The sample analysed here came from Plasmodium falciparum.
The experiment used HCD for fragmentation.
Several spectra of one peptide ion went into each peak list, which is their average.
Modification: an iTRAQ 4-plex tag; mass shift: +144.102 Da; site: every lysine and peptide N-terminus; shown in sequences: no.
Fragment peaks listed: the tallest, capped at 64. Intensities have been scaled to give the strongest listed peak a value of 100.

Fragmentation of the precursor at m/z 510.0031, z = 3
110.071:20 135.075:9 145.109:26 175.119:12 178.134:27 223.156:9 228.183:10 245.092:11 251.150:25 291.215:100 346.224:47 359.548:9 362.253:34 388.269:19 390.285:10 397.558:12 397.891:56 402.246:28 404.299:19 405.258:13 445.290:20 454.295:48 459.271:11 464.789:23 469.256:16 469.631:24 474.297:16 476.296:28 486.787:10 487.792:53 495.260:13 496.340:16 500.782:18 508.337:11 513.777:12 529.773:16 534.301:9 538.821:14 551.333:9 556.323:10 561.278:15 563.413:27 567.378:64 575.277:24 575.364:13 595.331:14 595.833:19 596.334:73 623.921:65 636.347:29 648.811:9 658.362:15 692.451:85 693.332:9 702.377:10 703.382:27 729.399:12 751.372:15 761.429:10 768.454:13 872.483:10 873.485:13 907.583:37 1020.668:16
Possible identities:
- HLLIGSSLKK, probability 0.99
Formula: C62[13C]9H126N17[15N]3O16 | Bonds covered: 6 of 9 | Protein's organism: Plasmodium falciparum
What each peak is:
mz,ion
291.22,y1
563.41,y2
907.58,y6
454.30,y6++
1020.67,y7
567.38,y8++
623.92,y9++
508.34,b3
445.29,y6-H2O++
474.30,b8-H2O++
110.07,imm. H
145.11,whole tag